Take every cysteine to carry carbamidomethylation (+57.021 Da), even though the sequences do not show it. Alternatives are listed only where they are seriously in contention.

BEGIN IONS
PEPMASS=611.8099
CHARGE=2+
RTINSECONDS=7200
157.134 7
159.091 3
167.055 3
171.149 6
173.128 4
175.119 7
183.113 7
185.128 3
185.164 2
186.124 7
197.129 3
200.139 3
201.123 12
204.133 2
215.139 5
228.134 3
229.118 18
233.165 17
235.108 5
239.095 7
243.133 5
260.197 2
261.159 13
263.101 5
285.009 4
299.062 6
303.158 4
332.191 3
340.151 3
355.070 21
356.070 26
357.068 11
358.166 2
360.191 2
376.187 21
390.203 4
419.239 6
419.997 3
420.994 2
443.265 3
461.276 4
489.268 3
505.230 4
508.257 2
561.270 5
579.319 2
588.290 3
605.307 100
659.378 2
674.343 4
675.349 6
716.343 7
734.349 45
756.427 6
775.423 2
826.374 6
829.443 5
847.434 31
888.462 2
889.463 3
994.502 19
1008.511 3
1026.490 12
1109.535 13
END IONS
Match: LDFLEPMTTR
Match probability: 99%
Alternative assignments: none close
Calculated mass: 1221.6064 Da
Backbone bonds with an ion: 7 of 9
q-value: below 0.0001
Measured neutral mass: 1221.605 Da
Order not fixed by the main ion series: M7-T9
Annotation: 175.119 is y1 | 201.123 is a2 | 215.139 is int LE-CO | 229.118 is b2 | 233.165 is int FL-CO | 235.108 is int DF-CO | 243.133 is int LE | 261.159 is int FL | 263.101 is int DF | 303.158 is y5++ | 360.191 is y3-NH3 | 376.187 is b3 | 390.203 is int FLE | 461.276 is a4 | 489.268 is b4 | 505.230 is int DFLE | 508.257 is y4 | 605.307 is y5 | 716.343 is y6-H2O | 734.349 is y6 | 847.434 is y7 | 994.502 is y8 | 1109.535 is y9

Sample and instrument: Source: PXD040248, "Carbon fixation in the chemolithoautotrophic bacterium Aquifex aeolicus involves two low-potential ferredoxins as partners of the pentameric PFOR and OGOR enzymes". Origin (species): Aquifex aeolicus. Sample conditions: strain: VF5; material: cells; medium: SME mineral medium with thiosulfate under H2/CO2; time: late exponential phase; extract: total protein extract (5% SDS), S-Trap digestion. The protease here was trypsin. Tandem mass spectra were obtained on Q Exactive by means of HCD fragmentation.